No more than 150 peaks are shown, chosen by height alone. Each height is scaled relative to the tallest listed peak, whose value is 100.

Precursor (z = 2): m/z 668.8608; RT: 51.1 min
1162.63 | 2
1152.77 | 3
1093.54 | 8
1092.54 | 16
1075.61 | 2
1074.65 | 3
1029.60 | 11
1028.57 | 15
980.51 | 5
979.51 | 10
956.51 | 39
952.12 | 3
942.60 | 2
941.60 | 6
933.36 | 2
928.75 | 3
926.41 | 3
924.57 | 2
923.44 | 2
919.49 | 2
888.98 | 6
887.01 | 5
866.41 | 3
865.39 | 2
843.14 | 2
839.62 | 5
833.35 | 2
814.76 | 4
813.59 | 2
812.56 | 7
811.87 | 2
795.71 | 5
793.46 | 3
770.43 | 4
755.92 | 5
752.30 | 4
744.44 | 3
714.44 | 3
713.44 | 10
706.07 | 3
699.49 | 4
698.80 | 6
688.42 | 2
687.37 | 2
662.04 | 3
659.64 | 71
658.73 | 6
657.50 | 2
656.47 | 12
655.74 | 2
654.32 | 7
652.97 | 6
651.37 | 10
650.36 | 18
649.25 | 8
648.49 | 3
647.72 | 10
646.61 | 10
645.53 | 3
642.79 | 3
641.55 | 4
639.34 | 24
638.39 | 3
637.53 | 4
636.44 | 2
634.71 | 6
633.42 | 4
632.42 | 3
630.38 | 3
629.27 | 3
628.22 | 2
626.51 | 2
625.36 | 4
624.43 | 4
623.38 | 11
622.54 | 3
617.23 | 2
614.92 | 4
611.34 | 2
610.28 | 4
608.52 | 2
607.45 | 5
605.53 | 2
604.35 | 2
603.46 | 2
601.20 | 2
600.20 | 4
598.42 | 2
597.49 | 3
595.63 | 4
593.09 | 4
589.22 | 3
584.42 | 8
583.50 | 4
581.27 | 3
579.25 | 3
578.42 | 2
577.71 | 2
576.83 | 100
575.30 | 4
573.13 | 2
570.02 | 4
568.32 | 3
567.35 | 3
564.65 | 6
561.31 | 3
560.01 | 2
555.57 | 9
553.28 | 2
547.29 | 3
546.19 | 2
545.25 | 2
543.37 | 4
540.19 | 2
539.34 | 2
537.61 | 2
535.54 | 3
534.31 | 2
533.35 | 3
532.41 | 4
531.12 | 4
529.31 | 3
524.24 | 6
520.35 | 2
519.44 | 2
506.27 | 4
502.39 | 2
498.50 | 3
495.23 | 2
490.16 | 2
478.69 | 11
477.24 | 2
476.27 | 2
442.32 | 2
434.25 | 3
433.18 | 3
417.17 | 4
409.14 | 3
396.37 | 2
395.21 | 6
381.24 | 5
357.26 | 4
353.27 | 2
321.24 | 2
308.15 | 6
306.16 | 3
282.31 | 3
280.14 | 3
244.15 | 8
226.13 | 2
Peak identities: {"647.72": "y5", "956.51": "y8", "576.83": "y10(2+)", "478.69": "b5", "659.64": "precursor-18(2+)"}
Peptide matches:
1. ALPVPDPETELR [98%]
Formula: C59H97N15O20; Precursor error: +2.7 ppm; Intensity explained: 28%; Cleavages seen: 4 of 11; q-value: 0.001; From protein: Uroporphyrinogen decarboxylase (hemE, A0A1E7YSQ7)

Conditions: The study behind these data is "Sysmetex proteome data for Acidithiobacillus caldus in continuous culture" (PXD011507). The sample originates from Acidithiobacillus caldus. Conditions of this sample: strain: DSM 8584; genome: GCF_000175575.2; setting: axenic continuous culture, 38 °C; medium: Mackintosh basal salt medium with 5 mM potassium tetrathionate, pH 2.0. The proteins underwent trypsin digestion. Recorded with CID fragmentation (instrument: LTQ Orbitrap Elite). MS2 resolution: low (0.5 m/z tolerance).